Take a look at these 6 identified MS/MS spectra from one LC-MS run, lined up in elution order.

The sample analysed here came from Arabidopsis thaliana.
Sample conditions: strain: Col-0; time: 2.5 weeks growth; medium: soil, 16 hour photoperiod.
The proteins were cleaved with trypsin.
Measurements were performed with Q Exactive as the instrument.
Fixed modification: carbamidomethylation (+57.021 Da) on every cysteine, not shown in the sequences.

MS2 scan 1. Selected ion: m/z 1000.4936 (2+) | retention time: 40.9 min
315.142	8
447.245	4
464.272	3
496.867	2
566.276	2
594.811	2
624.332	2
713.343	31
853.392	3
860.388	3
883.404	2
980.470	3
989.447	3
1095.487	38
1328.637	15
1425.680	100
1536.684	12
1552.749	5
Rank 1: LFWQPPLEEGEEVDPSK [90%]
Molecular formula: C92H134N20O30; Monoisotopic mass: 1998.9575 Da; Order not shown by the fragments: L1-W3, P6-E8, G10-K17
Labelled peaks: [(1425.68, "y13"), (713.34, "y13++"), (1328.64, "y12"), (1536.68, "y14-NH3"), (447.25, "b3"), (989.45, "y9"), (860.39, "y8")]

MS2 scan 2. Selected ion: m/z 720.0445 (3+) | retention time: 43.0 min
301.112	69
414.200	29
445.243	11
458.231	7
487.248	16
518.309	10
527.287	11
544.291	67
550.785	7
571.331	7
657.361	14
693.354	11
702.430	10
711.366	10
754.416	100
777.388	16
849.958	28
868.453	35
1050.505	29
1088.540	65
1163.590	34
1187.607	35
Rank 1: DNAIITTLEVGYNPIGPDGAK [90%]
Molecular formula: C95H152N24O33; Monoisotopic mass: 2157.0954 Da; Order not shown by the fragments: D1-A3, T6-E9, G11-Y12, I15-G16, P17-K21
Labelled peaks: [(754.42, "y8"), (301.11, "b3"), (1088.54, "y11"), (868.45, "y9"), (1187.61, "y12"), (414.20, "b4"), (487.25, "y5"), (657.36, "y7"), (527.29, "b5"), (711.37, "b7-H2O")]

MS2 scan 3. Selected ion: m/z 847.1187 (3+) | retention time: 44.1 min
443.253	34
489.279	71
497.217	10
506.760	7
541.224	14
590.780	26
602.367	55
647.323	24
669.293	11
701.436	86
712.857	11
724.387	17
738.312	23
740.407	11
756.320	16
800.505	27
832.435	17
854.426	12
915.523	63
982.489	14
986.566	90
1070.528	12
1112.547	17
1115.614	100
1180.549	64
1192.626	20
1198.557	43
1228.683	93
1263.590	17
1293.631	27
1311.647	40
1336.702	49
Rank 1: LTVEPAEGGEQSILEADVVLVSAGR [90%]
Molecular formula: C109H183N29O40; Monoisotopic mass: 2538.3177 Da; Species: Arabidopsis thaliana; Order not shown by the fragments: L1-E4, P5-G9, E10-S12, V21-R25
Labelled peaks: [(1115.61, "y11"), (1228.68, "y12"), (986.57, "y10"), (701.44, "y7"), (489.28, "y5"), (1180.55, "b12-H2O"), (915.52, "y9"), (602.37, "y6"), (1198.56, "b12"), (1311.65, "b13"), (443.25, "b4"), (1293.63, "b13-H2O"), (800.51, "y8"), (541.22, "internal PAEGGE"), (854.43, "b9")]

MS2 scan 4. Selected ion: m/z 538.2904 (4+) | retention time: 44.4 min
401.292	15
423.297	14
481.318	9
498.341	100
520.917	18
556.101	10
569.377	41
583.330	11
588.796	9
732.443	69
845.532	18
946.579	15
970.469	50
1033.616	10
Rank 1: VPIICTGNDFSTLYAPLIR [99%]
Molecular formula: C98H156N24O28S; Monoisotopic mass: 2149.1242 Da; Order not shown by the fragments: V1-I4, T6-D9, L17-R19
Labelled peaks: [(498.34, "y4"), (732.44, "y6"), (970.47, "b9"), (569.38, "y5"), (845.53, "y7"), (401.29, "y3"), (946.58, "y8"), (423.30, "b4"), (583.33, "b5"), (1033.62, "y9"), (481.32, "y4-NH3")]

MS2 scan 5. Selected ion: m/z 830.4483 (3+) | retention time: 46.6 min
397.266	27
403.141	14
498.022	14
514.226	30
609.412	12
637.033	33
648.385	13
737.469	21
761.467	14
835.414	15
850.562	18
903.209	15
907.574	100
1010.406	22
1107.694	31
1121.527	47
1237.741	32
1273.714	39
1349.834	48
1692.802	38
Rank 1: GPNDQLCNQLLESIGLQIVHLK [90%]
Molecular formula: C108H181N31O34S; Monoisotopic mass: 2488.3108 Da; Order not shown by the fragments: G1-L10, L11-E12, S13-I14, I18-V19, H20-K22
Labelled peaks: [(907.57, "y8"), (1349.83, "y12"), (1107.69, "y10"), (397.27, "y3"), (1010.41, "b9-NH3"), (737.47, "y6"), (850.56, "y7"), (403.14, "internal CNQ"), (609.41, "y5")]

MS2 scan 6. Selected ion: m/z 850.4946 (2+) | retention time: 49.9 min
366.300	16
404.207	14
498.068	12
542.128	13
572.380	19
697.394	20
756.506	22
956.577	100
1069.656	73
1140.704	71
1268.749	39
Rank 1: GGIGFQAIAEALGLAAIK [90%]
Molecular formula: C78H130N20O22; Monoisotopic mass: 1698.9669 Da; Order not shown by the fragments: G1-F5, A9-E10, A11-L12, G13-K18
Labelled peaks: [(956.58, "y10"), (1069.66, "y11"), (1140.70, "y12"), (1268.75, "y13"), (756.51, "y8"), (572.38, "y6")]